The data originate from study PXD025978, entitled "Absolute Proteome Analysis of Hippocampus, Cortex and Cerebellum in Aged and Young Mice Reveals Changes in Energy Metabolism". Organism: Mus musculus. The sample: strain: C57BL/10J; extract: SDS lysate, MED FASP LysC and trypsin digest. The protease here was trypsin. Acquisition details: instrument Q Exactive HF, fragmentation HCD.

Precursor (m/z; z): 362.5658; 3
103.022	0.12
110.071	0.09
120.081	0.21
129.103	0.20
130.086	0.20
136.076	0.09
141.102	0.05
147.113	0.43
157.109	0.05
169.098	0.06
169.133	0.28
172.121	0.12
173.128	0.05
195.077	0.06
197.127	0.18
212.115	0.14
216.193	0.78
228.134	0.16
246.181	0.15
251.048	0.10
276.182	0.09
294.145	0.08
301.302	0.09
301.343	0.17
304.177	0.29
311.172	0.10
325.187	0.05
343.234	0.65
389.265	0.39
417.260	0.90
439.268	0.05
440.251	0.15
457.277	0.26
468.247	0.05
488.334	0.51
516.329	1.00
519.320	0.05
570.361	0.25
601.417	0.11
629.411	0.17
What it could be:
1. RFLVLNPVK | high, 99%
Calculated mass: 1084.6757 Da
Intensity explained: 77%
Bond coverage: 7 of 8
Protein: MAP/microtubule affinity-regulating kinase 3 (Mark3, Q03141)
Protein positions: 286-294
Measured neutral mass: 1084.676 Da
Order not fixed by the main ion series: R1-F2
Peaks accounted for:
103.022	0.12 [unknown]
110.071	0.09 [unknown]
120.081	0.21 [imm F]
129.103	0.20 [y1-18]
130.086	0.20 [y1-17]
136.076	0.09 [unknown]
141.102	0.05 [unknown]
147.113	0.43 [y1]
157.109	0.05 [unknown]
169.098	0.06 [unknown]
169.133	0.28 [internal PV-28]
172.121	0.12 [y3^2+]
173.128	0.05 [unknown]
195.077	0.06 [unknown]
197.127	0.18 [internal PV]
212.115	0.14 [unknown]
216.193	0.78 [unknown]
228.134	0.16 [internal LN]
246.181	0.15 [y2]
251.048	0.10 [unknown]
276.182	0.09 [a2]
294.145	0.08 [unknown]
301.302	0.09 [unknown]
301.343	0.17 [unknown]
304.177	0.29 [b2]
311.172	0.10 [internal NPV]
325.187	0.05 [internal LNP]
343.234	0.65 [y3]
389.265	0.39 [a3]
417.260	0.90 [b3]
439.268	0.05 [y4-18]
440.251	0.15 [y4-17]
457.277	0.26 [y4]
468.247	0.05 [unknown]
488.334	0.51 [a4]
516.329	1.00 [b4]
519.320	0.05 [unknown]
570.361	0.25 [y5]
601.417	0.11 [a5]
629.411	0.17 [b5]